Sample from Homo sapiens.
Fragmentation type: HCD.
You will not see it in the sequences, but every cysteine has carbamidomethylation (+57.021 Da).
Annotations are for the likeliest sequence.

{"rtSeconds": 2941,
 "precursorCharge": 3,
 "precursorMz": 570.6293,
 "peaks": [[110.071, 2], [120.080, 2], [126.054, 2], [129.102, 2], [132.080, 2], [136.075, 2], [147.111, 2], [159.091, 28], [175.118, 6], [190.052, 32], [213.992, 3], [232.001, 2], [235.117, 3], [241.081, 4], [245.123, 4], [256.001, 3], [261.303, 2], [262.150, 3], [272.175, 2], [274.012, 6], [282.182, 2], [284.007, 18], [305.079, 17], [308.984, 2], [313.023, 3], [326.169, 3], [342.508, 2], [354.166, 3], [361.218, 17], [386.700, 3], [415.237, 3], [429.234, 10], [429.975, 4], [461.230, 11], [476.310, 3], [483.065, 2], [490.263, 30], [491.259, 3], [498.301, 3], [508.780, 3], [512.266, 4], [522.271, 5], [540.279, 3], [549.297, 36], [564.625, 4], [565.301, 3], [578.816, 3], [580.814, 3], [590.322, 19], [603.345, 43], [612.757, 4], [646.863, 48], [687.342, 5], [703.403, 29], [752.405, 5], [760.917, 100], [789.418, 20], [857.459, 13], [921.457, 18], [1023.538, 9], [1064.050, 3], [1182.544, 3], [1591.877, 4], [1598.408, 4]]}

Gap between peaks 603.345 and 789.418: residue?
For a gap of 186.073, the match is tryptophan (W), with residue mass 186.079.

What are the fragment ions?
y1 = 175.118; y2 = 262.150; y3 = 361.218; y4 = 490.263; y5 = 603.345; y6 = 789.418; y8 = 1023.538; y8^2 = 512.266; y9^2 = 590.322; y10^2 = 646.863; y11^2 = 703.403; y12^2 = 760.917; b1 = 190.052; b2 = 305.079; b5 = 687.342; b7 = 921.457; b7^2 = 461.230; y2-NH3 = 245.123; y6-NH3^2 = 386.700; y12-NH3^2 = 752.405; b2-CH4SO = 241.081; b3-CH4SO = 354.166; b7-CH4SO = 857.459; precursor-CH4SO^3 = 549.297; precursor-H2O^3 = 564.625; internal PH = 235.117; internal LEVS = 429.234; internal DLLR = 498.301; imm H = 110.071; imm W = 159.091

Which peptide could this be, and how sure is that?
[Acetyl]-M[Oxidation]DLLRPHWLEVSR (confident, 99%)

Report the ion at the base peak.
You are looking at y12^2 at m/z 760.917, which corresponds to the last 12 residues (DLLRPHWLEVSR), charge 2+.

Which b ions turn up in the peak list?
b1, b2, b5 and b7.

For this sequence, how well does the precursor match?
Against the calculated m/z of 570.6312, the error is -3.4 ppm.

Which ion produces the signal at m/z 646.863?
The peak at m/z 646.863 belongs to y10^2, i.e. the last 10 residues (LRPHWLEVSR), charge 2+.